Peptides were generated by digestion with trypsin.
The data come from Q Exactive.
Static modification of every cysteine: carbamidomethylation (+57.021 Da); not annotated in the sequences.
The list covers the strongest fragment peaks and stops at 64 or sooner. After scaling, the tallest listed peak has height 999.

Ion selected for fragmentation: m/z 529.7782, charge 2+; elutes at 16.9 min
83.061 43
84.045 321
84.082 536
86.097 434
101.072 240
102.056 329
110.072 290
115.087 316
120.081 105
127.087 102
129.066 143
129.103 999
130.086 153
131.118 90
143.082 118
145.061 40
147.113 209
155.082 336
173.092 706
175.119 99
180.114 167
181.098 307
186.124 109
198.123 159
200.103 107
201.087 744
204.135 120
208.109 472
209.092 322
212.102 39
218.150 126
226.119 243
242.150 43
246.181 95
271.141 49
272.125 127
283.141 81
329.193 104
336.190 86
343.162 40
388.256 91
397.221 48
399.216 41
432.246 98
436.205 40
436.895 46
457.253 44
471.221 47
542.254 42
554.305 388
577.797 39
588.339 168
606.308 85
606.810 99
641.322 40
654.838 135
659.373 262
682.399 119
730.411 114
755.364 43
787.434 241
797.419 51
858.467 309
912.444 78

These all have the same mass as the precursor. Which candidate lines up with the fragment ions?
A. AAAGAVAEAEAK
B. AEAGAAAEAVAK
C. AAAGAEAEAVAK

Option B: AEAGAAAEAVAK. Match counts for b and y ions: 6 for A, 13 for B and 9 for C.

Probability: 0.99
Interpreted peaks:
147.113  y1
218.150  y2
388.256  y4
588.339  y6
659.373  y7
730.411  y8
787.434  y9
858.467  y10
201.087  b2
272.125  b3
471.221  b6
542.254  b7
912.444  b11
129.103  y1-H2O
130.086  y1-NH3
173.092  a2
200.103  internal AGA
242.150  internal AVA
271.141  internal AGAA
343.162  internal AAAE
84.045  imm(E-H2O)
84.082  imm(K-NH3)
102.056  imm(E)